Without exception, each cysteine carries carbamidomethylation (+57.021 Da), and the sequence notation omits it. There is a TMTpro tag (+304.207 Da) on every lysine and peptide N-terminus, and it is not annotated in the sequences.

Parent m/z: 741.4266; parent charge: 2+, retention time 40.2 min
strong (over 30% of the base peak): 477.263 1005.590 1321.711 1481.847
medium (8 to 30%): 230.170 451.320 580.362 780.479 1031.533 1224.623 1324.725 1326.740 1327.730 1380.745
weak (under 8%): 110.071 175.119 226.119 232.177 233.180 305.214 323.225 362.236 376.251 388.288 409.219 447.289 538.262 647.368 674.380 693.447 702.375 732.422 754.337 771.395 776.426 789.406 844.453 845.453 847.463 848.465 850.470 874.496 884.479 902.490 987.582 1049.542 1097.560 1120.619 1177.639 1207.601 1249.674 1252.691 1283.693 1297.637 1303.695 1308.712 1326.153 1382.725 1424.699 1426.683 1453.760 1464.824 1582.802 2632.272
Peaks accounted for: 451.320 y1; 580.362 y2; 693.447 y3; 780.479 y4; 1005.590 y6; 1120.619 y7; 362.236 b1; 477.263 b2; 702.375 b4; 789.406 b5; 902.490 b6; 1031.533 b7; 987.582 y6-H2O; 771.395 b5-H2O; 884.479 b6-H2O; 674.380 a4; 874.496 a6; 732.422 prec-H2O²⁺; 1481.847 prec; 305.214 tag ion
Interpretation: GDPQSLEK [confident]
Mods: only the fixed ones
Elemental formula: C52[13C]14H110N12[15N]4O21
Mass error: +0.3 ppm
Explained intensity: 53%
Backbone bonds with an ion: 6 of 7
Neutral mass: 1480.839 Da

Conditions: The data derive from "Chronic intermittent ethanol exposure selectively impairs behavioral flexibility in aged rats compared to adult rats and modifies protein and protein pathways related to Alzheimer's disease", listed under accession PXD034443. The biological material was derived from Rattus norvegicus. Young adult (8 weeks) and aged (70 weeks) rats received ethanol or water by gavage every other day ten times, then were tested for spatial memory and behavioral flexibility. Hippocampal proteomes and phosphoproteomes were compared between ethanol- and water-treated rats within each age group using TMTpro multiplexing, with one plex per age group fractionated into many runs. Conditions of this sample: material: hippocampus; time: young adult (8 weeks old at start); tmt mix: ethanol gavage and water gavage rats; fraction: 20. Protein cleavage by trypsin. Tandem mass spectra were obtained on Q Exactive HF.